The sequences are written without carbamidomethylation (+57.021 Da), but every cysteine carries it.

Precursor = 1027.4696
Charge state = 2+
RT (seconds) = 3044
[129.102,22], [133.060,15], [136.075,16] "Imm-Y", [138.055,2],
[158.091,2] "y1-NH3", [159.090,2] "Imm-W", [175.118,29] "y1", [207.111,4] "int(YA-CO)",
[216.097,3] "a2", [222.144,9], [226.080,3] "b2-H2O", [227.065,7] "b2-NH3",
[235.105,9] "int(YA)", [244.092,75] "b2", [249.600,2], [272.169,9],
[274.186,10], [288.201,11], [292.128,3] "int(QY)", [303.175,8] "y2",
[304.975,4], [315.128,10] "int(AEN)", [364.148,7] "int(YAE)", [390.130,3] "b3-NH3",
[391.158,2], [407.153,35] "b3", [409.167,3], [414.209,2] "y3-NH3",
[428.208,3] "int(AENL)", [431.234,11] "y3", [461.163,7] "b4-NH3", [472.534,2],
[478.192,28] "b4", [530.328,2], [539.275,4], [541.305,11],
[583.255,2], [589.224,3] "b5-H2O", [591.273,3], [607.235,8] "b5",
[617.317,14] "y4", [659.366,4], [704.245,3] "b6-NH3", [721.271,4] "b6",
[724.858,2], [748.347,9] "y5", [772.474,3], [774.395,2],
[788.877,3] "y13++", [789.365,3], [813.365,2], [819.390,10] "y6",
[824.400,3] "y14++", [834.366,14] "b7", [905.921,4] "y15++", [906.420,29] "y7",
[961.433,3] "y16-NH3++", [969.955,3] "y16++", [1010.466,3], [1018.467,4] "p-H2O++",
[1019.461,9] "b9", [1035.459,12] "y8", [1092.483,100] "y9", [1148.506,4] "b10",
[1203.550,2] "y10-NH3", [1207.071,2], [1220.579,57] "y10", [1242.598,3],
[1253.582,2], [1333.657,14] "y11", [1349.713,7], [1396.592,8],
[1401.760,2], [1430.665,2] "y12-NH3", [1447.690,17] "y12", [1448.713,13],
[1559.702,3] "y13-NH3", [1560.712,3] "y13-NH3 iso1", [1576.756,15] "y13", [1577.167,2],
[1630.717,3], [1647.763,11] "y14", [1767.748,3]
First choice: DQYAENLKGESAMWQQR
Match confidence: very strong
Formula: C87H132N26O30S
Calculated mass: 2052.9323 Da
Mass error: -3.7 ppm
Share of listed intensity explained: 78%
Taxon: Mus musculus
Measured neutral mass: 2052.925 Da

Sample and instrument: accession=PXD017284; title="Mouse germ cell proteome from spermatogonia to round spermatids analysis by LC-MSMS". organism=Mus musculus. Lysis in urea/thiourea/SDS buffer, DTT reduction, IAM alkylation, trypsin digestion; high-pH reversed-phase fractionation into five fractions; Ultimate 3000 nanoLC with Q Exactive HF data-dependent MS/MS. The sample: material: male germ cells; fraction: fraction 1. Enzyme: trypsin. Acquisition details: instrument Q Exactive HF, fragmentation HCD.